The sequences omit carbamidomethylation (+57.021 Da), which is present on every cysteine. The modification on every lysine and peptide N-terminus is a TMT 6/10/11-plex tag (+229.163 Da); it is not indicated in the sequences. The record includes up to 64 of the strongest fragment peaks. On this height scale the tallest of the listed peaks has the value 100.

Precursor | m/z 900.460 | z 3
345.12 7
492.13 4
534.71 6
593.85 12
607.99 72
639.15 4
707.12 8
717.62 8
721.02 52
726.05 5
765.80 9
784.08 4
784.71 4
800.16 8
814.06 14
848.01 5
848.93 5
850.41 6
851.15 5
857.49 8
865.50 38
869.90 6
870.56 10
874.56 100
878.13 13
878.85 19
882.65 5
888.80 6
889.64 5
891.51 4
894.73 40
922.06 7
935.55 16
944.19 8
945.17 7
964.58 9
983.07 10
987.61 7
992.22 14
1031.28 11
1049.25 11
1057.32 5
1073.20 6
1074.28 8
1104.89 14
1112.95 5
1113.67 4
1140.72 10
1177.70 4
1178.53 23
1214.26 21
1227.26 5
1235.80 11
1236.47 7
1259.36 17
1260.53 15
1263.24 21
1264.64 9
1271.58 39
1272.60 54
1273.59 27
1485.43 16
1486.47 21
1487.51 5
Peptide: DFFSMKPEWENLNQSNVR
Reliability: almost certain, 99%
Mods: only the fixed ones
Formula: C115[13C]8H185N29[15N]2O35S
Monoisotopic mass: 2698.3579 Da
Bond coverage: 14 of 17
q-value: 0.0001
Measured neutral mass: 2698.358 Da
Order not shown by the fragments: P7-E8, S15-V17
Matched peaks: {"345.12": "b1+", "492.13": "b2+", "607.99": "b6++", "639.15": "b3+", "721.02": "b8++", "726.05": "b4+", "814.06": "b9++", "878.85": "b10++", "922.06": "y13++", "935.55": "b11++", "944.19": "y8+", "983.07": "b12-H2O++", "987.61": "y14++", "992.22": "b12++", "1031.28": "y15++", "1049.25": "b13++", "1073.20": "y9+", "1104.89": "y16++", "1112.95": "b14++", "1178.53": "y17++", "1214.26": "b6+", "1259.36": "y10+", "1260.53": "y10+ iso1", "1263.24": "b17++", "1485.43": "y12+"}

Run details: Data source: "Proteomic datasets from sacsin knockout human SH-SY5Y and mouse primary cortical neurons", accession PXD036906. The sample comes from Mus musculus. The digest was prepared with trypsin. MS/MS fragmentation: CID. MS2 resolution: low (0.5 m/z tolerance).